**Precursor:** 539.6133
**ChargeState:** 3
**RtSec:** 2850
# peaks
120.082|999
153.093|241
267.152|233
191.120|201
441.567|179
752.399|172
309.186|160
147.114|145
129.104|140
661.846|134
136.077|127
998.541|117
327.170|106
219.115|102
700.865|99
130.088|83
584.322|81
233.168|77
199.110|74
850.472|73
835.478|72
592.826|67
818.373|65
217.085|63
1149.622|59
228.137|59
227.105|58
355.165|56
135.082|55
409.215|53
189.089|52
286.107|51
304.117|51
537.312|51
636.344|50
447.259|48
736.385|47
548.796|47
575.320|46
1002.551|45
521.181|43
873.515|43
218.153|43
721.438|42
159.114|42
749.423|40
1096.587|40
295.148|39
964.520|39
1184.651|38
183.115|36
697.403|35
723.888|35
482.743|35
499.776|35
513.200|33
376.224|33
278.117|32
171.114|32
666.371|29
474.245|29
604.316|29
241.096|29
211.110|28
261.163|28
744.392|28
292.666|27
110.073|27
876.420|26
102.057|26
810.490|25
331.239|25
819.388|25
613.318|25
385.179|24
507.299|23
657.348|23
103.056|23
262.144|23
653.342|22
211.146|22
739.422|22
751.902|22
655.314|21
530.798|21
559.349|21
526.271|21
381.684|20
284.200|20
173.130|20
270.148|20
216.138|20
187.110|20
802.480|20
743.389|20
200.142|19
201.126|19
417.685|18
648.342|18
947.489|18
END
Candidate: FFPEGNDLIHATGAK (very high, 99%)
Elemental formula: C74H109N19O22
Intensity explained: 40%
Bond coverage: 10 of 14
Residues the ladder does not order: G5-D7, T12-G13
Fragment annotation:
  102.057 Imm-E
  110.073 Imm-H
  120.082 Imm-F
  129.104 y1-H2O
  130.088 y1-NH3
  147.114 y1
  200.142 y2-H2O
  201.126 y2-NH3
  218.153 y2
  267.152 a2
  292.666 y6^2
  295.148 b2
  376.224 y4
  441.567 y13^3
  447.259 y5
  513.200 int. PEGND
  548.796 y11^2
  584.322 y6
  604.316 y12-H2O^2
  613.318 y12^2
  661.846 y13^2
  697.403 y7
  810.490 y8
  1096.587 y11
Probable co-eluting peptide: FASESVYNAIKFDK/3 at m/z 540.28, with b2 219.115, y2 262.144, y3 409.215, y4 537.312, y7 835.478, y8 998.541, y10 1184.651

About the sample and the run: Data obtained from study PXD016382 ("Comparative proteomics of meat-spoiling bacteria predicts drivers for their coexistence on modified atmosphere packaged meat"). Experimental condition: material: bacterial cells; medium: meat simulation medium; time: exponential growth phase. The protease here was trypsin. How were the spectra acquired? On Q Exactive HF-X, using HCD.